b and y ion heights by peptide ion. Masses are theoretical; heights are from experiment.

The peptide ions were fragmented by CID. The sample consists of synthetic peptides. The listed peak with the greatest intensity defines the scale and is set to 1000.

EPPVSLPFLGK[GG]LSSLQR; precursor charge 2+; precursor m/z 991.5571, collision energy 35
(303.178, 20) [y2];
(416.262, 30) [y3];
(503.294, 100) [y4];
(590.326, 180) [y5];
(623.340, 100) [b6];
(680.391, 220) [y11^2+];
(703.410, 150) [y6];
(736.933, 110) [y12^2+];
(780.449, 90) [y13^2+];
(867.461, 10) [b8];
(878.509, 120) [y15^2+];
(927.036, 330) [y16^2+];
(945.548, 70) [y7];
(980.545, 20) [b9];
(1002.569, 290) [y8];
(1115.653, 100) [y9];
(1262.722, 40) [y10];
(1279.704, 10) [b11];
(1359.774, 1000) [y11];
(1392.789, 10) [b12];
(1472.858, 70) [y12];
(1559.890, 60) [y13];
(1756.012, 10) [y15]

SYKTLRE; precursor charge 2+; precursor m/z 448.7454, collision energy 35
(251.103, 110) [b2];
(304.162, 50) [y2];
(323.698, 720) [y5^2+];
(375.219, 280) [b6^2+];
(379.198, 40) [b3];
(405.229, 150) [y6^2+];
(417.246, 220) [y3];
(480.245, 60) [b4];
(518.293, 1000) [y4];
(593.329, 20) [b5];
(646.388, 640) [y5];
(749.430, 10) [b6]

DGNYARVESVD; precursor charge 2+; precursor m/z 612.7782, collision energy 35
(233.113, 65) [y2];
(287.099, 65) [b3];
(320.145, 152) [y3];
(449.188, 87) [y4];
(450.162, 109) [b4];
(453.209, 43) [b8^2+];
(496.725, 239) [b9^2+];
(521.199, 65) [b5];
(526.754, 43) [y9^2+];
(546.259, 1000) [b10^2+];
(548.256, 87) [y5];
(555.265, 22) [y10^2+];
(677.300, 109) [b6];
(704.357, 130) [y6];
(775.394, 261) [y7];
(776.369, 261) [b7];
(905.411, 674) [b8];
(938.458, 87) [y8];
(992.443, 326) [b9];
(1091.512, 43) [b10]

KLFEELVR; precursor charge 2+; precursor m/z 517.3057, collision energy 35
(175.119, 50) [y1];
(242.186, 70) [b2];
(274.187, 30) [y2];
(387.271, 90) [y3];
(389.255, 30) [b3];
(396.716, 10) [y6^2+];
(453.258, 10) [y7^2+];
(645.357, 220) [y5];
(647.340, 50) [b5];
(760.424, 30) [b6];
(792.425, 1000) [y6];
(859.492, 80) [b7];
(905.509, 710) [y7]

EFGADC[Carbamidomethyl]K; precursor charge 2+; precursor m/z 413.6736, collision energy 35
(275.618, 50) [y5^2+];
(277.118, 30) [b2];
(307.143, 130) [y2];
(405.177, 1000) [b4];
(422.170, 690) [y3];
(493.208, 60) [y4];
(520.204, 10) [b5];
(550.229, 250) [y5];
(697.297, 10) [y6]

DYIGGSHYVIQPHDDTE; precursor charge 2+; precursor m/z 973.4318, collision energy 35
(447.193, 10) [b8^2+];
(593.257, 20) [b6];
(608.778, 10) [y10^2+];
(616.221, 150) [y5];
(617.299, 30) [b11^2+];
(677.307, 50) [y11^2+];
(713.274, 900) [y6];
(720.823, 30) [y12^2+];
(730.315, 70) [b7];
(734.354, 70) [b13^2+];
(749.334, 30) [y13^2+];
(777.845, 140) [y14^2+];
(791.868, 80) [b14^2+];
(834.387, 120) [y15^2+];
(841.332, 160) [y7];
(849.381, 280) [b15^2+];
(893.379, 210) [b8];
(899.905, 120) [b16^2+];
(915.918, 200) [y16^2+];
(954.416, 140) [y8];
(992.447, 270) [b9];
(1053.485, 110) [y9];
(1105.531, 500) [b10];
(1216.548, 150) [y10];
(1233.590, 1000) [b11];
(1330.643, 20) [b12];
(1353.607, 60) [y11];
(1440.639, 20) [y12];
(1467.702, 20) [b13];
(1497.661, 20) [y13];
(1554.682, 60) [y14]

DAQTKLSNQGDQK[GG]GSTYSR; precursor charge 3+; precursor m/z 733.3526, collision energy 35
(262.151, 50) [y2];
(315.130, 40) [b3];
(416.178, 90) [b4];
(425.214, 90) [y3];
(429.719, 10) [b8^2+];
(456.730, 100) [y7^2+];
(493.749, 10) [b9^2+];
(520.760, 150) [y8^2+];
(522.259, 30) [b10^2+];
(526.262, 200) [y4];
(544.273, 60) [b5];
(578.273, 50) [y9^2+];
(579.773, 20) [b11^2+];
(606.784, 60) [y10^2+];
(613.294, 170) [y5];
(643.802, 30) [b12^2+];
(657.357, 140) [b6];
(670.315, 1000) [y6];
(744.389, 70) [b7];
(764.871, 90) [b13^2+];
(771.351, 170) [y13^2+];
(793.382, 10) [b14^2+];
(827.893, 160) [y14^2+];
(836.898, 20) [b15^2+];
(858.432, 70) [b8];
(891.940, 230) [y15^2+];
(912.453, 200) [y7];
(942.464, 400) [y16^2+];
(968.953, 30) [b17^2+];
(986.490, 60) [b9];
(1006.493, 60) [y17^2+];
(1012.469, 20) [b18^2+];
(1040.512, 70) [y8];
(1042.012, 40) [y18^2+];
(1043.512, 30) [b10];
(1155.539, 20) [y9];
(1158.539, 160) [b11];
(1212.560, 70) [y10];
(1286.597, 30) [b12]

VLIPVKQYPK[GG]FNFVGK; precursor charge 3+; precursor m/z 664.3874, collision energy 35
(213.160, 40) [b2];
(326.244, 30) [b3];
(525.790, 60) [y8^2+];
(607.322, 10) [y9^2+];
(711.382, 20) [y6];
(833.459, 1000) [y13^2+];
(890.001, 110) [y14^2+];
(941.582, 20) [b8];
(946.543, 10) [y15^2+];
(1050.573, 10) [y8]

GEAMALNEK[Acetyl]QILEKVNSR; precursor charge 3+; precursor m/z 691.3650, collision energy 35
(258.108, 110) [b3];
(302.182, 20) [y5^2+];
(366.704, 60) [y6^2+];
(376.194, 30) [y3];
(389.149, 50) [b4];
(423.246, 80) [y7^2+];
(460.186, 90) [b5];
(475.262, 30) [y4];
(479.788, 30) [y8^2+];
(543.817, 60) [y9^2+];
(573.270, 140) [b6];
(603.357, 30) [y5];
(614.306, 10) [b11^2+];
(732.400, 30) [y6];
(735.369, 10) [b13^2+];
(750.412, 1000) [y12^2+];
(799.416, 30) [b14^2+];
(806.954, 770) [y13^2+];
(816.356, 20) [b8];
(842.473, 970) [y14^2+];
(845.484, 30) [y7];
(848.951, 20) [b15^2+];
(905.972, 20) [b16^2+];
(907.993, 410) [y15^2+];
(943.512, 480) [y16^2+];
(958.568, 10) [y8];
(986.461, 10) [b9];
(1114.520, 10) [b10];
(1227.604, 20) [b11];
(1340.688, 10) [b12]